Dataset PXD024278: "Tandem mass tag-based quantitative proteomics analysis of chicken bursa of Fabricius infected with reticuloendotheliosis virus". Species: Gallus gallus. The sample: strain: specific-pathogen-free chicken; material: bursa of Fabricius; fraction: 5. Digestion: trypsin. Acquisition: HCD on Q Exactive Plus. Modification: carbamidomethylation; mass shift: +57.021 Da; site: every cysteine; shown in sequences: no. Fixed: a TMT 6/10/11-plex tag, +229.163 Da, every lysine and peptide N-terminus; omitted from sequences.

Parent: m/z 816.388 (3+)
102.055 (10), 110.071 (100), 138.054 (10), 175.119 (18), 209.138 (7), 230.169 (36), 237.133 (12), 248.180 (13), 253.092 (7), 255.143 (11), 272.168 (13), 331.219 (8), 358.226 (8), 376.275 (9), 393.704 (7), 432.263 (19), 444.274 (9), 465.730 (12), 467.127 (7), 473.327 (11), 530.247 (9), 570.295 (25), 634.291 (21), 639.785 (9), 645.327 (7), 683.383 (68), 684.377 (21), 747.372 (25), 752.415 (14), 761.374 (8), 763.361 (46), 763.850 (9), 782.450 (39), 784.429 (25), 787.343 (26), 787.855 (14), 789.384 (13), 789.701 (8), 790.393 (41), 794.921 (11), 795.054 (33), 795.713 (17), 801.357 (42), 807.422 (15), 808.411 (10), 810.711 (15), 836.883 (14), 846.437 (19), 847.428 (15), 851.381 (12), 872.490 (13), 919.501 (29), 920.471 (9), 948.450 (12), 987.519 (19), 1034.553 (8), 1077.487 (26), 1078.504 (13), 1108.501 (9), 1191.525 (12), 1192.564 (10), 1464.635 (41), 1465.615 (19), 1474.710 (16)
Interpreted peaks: 102.055 [immonium E]; 110.071 [immonium H]; 175.119 [y1]; 230.169 [cleaved tag]; 255.143 [y2-17]; 272.168 [y2]; 331.219 [b1]; 432.263 [b2]; 530.247 [y4-17]; 570.295 [y5-64]; 634.291 [y5]; 747.372 [y6]; 782.450 [y7-64]; 790.393 [b5]; 801.357 [b13^2+]; 810.711 [p-17^3+]; 846.437 [y7]; 847.428 [b6]; 919.501 [y8-64]; 948.450 [b7]; 1077.487 [b8]; 1191.525 [b9]; 1464.635 [b12]
Peptide: TTWGDGTENSADHVISM[Oxidation]QPR
Est. probability: 99%
Molecular formula: C99[13C]4H160N29[15N]O37S | Calculated monoisotopic mass: 2446.1386 Da | Intensity explained: 49% | Order taken from the database: W3-D5, S10-D12, S16-Q18